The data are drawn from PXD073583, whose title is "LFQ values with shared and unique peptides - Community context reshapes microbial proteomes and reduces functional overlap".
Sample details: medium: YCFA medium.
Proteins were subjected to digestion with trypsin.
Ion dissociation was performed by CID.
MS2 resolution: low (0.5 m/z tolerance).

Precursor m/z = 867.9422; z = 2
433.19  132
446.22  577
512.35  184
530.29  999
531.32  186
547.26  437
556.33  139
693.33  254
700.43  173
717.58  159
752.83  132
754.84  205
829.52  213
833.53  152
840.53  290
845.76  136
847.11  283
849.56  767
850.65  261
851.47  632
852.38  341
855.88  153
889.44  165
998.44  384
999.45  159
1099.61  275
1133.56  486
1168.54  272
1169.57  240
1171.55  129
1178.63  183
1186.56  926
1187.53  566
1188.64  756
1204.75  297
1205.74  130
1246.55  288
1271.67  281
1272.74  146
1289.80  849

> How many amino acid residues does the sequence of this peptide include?
It contains 15 residues.

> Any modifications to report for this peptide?
The answer is no.

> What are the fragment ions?
| m/z | ion |
|---|---|
| 446.22 | y4 |
| 547.26 | y5 |
| 889.44 | y8 |
| 1133.56 | y10 |
| 1246.55 | y11 |
| 754.84 | y13^2+ |
| 1188.64 | b10 |
| 1289.80 | b11 |
| 530.29 | y5-NH3 |
| 700.43 | b6-NH3 |
| 1171.55 | b10-NH3 |
| 1271.67 | b11-H2O |
| 531.32 | y5-NH3 13C |
| 1272.74 | b11-H2O 13C |

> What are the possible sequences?
LIYVLDEDNITPDSK
Probability correct: 99%

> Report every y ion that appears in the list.
y4, y5, y8, y10, y11 and y13.

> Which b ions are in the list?
b10 and b11.

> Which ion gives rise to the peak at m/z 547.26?
The ion observed at m/z 547.26 is y5. It represents the last 5 residues (TPDSK), charge 1+.